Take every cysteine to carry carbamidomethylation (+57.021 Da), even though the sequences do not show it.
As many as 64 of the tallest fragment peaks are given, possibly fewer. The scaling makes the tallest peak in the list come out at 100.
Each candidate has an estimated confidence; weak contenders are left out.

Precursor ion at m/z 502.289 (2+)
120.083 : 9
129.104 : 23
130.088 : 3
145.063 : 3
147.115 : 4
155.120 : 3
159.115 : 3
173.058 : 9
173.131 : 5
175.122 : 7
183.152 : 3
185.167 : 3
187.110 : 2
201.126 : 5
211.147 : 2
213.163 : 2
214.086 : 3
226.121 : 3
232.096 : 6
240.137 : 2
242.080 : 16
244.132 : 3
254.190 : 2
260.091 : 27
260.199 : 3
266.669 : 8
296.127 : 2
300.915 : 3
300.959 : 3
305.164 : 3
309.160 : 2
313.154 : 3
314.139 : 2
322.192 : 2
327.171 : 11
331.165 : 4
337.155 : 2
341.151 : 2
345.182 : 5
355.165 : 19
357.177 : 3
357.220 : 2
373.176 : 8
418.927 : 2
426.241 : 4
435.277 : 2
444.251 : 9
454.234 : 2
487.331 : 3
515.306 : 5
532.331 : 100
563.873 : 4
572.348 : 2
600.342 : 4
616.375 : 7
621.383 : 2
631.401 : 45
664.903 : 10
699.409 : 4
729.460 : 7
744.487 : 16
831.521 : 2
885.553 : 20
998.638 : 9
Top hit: DGSIVPIFR 0.99
Molecular formula: C46H74N12O13; Explained intensity: 64%; Backbone bonds with an ion: 7 of 8; Order not shown by the fragments: D1-G2
Explained peaks: imm. F (120.083), a(2) (145.063), b(2) (173.058), int(SI-CO) (173.131), y(1) (175.122), int(PI-CO) (183.152), int(IV-CO) (185.167), int(SI) (201.126), int(PI) (211.147), int(IV) (213.163), a(3) (232.096), b(3)-H2O (242.080), b(3) (260.091), y(4)²⁺ (266.669), y(2)-NH3 (305.164), y(2) (322.192), a(4) (345.182), b(4)-H2O (355.165), int(GSIV) (357.220), b(4) (373.176), y(3) (435.277), b(5)-H2O (454.234), y(4)-NH3 (515.306), y(4) (532.331), y(5) (631.401), y(6) (744.487), y(7) (831.521)

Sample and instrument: Sample conditions: material: bacterial cells; medium: meat simulation medium; time: exponential growth phase. enzyme=trypsin. MS2 spectra: HCD, acquired on Q Exactive HF-X.